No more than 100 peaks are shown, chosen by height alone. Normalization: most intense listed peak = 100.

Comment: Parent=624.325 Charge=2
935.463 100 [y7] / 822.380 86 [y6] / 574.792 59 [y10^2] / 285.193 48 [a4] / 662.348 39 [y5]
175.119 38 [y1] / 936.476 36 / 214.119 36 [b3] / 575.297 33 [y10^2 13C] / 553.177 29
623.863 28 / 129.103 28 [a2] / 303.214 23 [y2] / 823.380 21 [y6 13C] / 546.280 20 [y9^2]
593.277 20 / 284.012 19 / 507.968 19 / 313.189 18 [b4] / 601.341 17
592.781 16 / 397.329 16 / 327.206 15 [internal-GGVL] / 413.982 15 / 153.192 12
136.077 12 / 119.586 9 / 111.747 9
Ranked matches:
1. VGGVLC[Carbamidomethyl]TEEKR, probability 99%
PTMs: carbamidomethylation on C6
Calculated monoisotopic mass: 1246.6340 Da
Order not fixed by the main ion series: T7-E9

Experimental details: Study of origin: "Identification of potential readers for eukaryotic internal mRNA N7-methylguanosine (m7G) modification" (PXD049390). Organism(s): Homo sapiens. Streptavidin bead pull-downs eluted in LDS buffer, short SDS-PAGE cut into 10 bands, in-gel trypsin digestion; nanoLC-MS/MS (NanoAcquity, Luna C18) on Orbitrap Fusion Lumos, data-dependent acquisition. The protease here was trypsin. Mass spectrometer used: Orbitrap Fusion Lumos.